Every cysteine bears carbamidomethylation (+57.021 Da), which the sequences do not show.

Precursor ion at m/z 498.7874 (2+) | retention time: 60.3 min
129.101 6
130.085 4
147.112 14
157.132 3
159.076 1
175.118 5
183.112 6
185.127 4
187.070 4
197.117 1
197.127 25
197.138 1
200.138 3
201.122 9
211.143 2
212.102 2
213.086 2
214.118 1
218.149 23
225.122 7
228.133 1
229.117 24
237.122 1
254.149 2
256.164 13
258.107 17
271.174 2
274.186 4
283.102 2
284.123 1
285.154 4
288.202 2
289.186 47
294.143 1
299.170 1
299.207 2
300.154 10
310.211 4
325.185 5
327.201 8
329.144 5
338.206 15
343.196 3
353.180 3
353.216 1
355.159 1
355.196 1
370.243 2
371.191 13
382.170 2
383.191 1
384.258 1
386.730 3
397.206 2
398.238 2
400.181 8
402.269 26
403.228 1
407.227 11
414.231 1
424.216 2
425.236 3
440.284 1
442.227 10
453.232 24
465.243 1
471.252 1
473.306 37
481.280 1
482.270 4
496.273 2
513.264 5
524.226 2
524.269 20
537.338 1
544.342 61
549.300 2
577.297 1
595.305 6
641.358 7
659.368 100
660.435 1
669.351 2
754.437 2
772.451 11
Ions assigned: {"147.112": "y1", "218.149": "y2", "289.186": "y3", "402.269": "y4", "473.306": "y5", "544.342": "y6", "659.368": "y7", "772.451": "y8", "386.730": "y8^2", "225.122": "b2", "338.206": "b3", "453.232": "b4", "524.269": "b5", "595.305": "b6", "129.101": "y1-H2O", "130.085": "y1-NH3", "200.138": "y2-H2O", "201.122": "y2-NH3", "271.174": "y3-H2O", "384.258": "y4-H2O", "641.358": "y7-H2O", "754.437": "y8-H2O", "577.297": "b6-H2O", "197.127": "a2", "310.211": "a3", "425.236": "a4", "496.273": "a5", "157.132": "internal-AI-CO", "159.076": "internal-DA-CO", "185.127": "internal-AI", "187.070": "internal-DA", "229.117": "internal-LD", "256.164": "internal-AAI", "258.107": "internal-DAA", "300.154": "internal-LDA", "327.201": "internal-AAIA", "371.191": "internal-LDAA"}
Possible identities:
1) [Glu->pyro-Glu]-ELLDAAIAAK - 0.75
Observed mass: 995.560 Da

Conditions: Peptides were produced with trypsin as the protease. Acquisition details: instrument Orbitrap Fusion Lumos, fragmentation HCD.